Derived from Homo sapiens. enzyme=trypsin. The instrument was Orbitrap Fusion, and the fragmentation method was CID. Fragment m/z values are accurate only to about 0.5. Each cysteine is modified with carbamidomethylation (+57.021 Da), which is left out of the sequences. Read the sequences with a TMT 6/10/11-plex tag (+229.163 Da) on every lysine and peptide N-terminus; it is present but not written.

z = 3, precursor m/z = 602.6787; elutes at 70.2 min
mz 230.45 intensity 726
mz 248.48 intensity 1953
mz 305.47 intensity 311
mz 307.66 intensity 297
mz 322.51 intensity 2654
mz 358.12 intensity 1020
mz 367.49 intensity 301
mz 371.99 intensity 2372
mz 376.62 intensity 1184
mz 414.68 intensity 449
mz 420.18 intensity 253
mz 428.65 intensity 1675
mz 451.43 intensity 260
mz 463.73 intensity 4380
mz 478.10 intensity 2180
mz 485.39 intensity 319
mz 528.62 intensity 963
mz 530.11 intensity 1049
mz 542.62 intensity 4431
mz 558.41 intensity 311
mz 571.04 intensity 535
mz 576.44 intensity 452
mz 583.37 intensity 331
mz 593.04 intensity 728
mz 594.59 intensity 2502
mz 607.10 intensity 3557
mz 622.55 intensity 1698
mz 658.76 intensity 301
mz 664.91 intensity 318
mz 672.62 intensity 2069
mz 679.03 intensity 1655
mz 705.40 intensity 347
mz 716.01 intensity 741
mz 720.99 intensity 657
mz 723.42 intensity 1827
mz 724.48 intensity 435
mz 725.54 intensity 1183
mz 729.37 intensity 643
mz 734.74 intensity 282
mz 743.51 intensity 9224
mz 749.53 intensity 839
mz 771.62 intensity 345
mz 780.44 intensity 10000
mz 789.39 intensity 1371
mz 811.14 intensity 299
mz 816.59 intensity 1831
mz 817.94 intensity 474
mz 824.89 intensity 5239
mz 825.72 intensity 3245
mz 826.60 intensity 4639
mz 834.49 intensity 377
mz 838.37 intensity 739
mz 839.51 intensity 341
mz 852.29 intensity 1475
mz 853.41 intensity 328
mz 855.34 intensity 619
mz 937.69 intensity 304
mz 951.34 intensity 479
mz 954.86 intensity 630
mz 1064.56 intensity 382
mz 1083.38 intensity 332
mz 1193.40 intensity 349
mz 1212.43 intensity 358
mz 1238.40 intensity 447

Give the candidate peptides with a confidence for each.
VRQEIVEEMSK, probability 99%

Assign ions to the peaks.
371.99 (b4 2+) | 376.62 (y1) | 428.65 (b5 2+) | 463.73 (y2) | 478.10 (b6 2+) | 485.39 (b2) | 542.62 (b7 2+) | 576.44 (y3-H2O) | 594.59 (y3) | 607.10 (b8 2+) | 672.62 (b9 2+) | 716.01 (b10 2+) | 723.42 (y4) | 724.48 (y4 13C) | 725.54 (b4-NH3) | 954.86 (b6)